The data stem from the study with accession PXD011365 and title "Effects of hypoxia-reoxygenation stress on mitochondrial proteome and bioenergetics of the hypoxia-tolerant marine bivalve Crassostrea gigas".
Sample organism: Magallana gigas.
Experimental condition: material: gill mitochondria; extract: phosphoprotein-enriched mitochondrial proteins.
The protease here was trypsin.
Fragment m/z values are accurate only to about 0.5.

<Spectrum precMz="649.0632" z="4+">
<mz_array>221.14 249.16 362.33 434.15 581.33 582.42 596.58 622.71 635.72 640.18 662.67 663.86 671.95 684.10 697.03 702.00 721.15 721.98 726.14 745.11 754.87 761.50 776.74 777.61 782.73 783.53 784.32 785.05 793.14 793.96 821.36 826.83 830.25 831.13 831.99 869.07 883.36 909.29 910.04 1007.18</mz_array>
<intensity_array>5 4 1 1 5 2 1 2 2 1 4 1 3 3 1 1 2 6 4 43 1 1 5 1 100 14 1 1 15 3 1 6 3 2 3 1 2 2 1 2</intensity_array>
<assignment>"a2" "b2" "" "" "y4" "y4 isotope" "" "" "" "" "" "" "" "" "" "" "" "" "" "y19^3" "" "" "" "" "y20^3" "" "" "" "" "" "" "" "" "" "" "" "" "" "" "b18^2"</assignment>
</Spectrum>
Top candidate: TFIGSVSDFIIHHSDC[+57.0215]PVFVC[+57.0215]R [90%]
Mods: carbamidomethylation on C16 and carbamidomethylation on C21
Molecular formula: C116H173N31O33S2
Cleavages seen: 3 of 21
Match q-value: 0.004
Order taken from the database: T1-F2, G4-V18, F19-R22